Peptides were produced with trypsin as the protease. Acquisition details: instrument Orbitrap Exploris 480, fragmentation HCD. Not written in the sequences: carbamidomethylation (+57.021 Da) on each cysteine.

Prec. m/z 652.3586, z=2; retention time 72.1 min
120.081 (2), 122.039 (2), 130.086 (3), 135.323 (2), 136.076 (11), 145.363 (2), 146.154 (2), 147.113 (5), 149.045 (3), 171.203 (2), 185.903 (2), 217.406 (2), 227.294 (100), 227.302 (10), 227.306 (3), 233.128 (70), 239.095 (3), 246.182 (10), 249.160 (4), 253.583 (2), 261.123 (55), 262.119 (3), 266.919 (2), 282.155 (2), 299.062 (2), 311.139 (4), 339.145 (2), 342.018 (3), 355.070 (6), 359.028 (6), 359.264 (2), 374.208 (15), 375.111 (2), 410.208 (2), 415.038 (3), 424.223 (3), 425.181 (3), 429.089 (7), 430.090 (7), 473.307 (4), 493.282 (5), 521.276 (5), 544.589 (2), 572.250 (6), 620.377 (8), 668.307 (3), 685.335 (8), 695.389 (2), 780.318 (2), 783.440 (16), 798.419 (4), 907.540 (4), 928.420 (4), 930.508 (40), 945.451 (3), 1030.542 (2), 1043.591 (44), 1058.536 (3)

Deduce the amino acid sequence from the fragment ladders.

For the precursor at m/z 652.3586 in charge state 2+, the neutral mass is 1302.703 Da.

The y ions, taken from the C-terminus, build up from water plus a proton (19.018):
y1 147.113: +128.095 = K
y2 246.182: +99.069 = V
y3 359.264: +113.082 = L/I
y4 473.307: +114.043 = N
y5 620.377: +147.070 = F
y6 783.440: +163.063 = Y
y7 930.508: +147.068 = F
y8 1043.591: +113.083 = L/I
Last y -> MH+ (whole peptide): 260.12 = perhaps L/I + M(+15.99), or P + Y (order unknown)

b-ion ladder, read starting at the N-terminus, from a single proton (1.007):
b2 261.123: +260.116 = perhaps L/I + M(+15.99), or P + Y (order unknown)
b3 374.208: +113.085 = L/I
b4 521.276: +147.068 = F
b 945.451: +424.175 = a gap (residues unknown)
b 1058.536: +113.085 = L/I
Final b -> MH+ less water: 227.16 = perhaps K + V (order unknown)

From these steps alone: <260.116>LFYFNLVK. Read L as L or I.

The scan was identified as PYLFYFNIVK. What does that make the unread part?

PY weighs 260.116, for the gap of 260.116.
The whole peptide comes to 1302.701 Da, against 1302.703 measured.

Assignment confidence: 99%
Assignments: imm(F) at 120.081; y1-NH3 at 130.086; imm(Y) at 136.076; y1 at 147.113; a2 at 233.128; y2 at 246.182; b2 at 261.123; FN internal at 262.119; FY internal at 311.139; y3 at 359.264; b3 at 374.208; YLF internal at 424.223; YFN internal at 425.181; y4 at 473.307; a4 at 493.282; b4 at 521.276; FYFN internal at 572.250; y5 at 620.377; y6 at 783.440; b7-NH3 at 928.420; y7 at 930.508; b7 at 945.451; a8 at 1030.542; y8 at 1043.591; b8 at 1058.536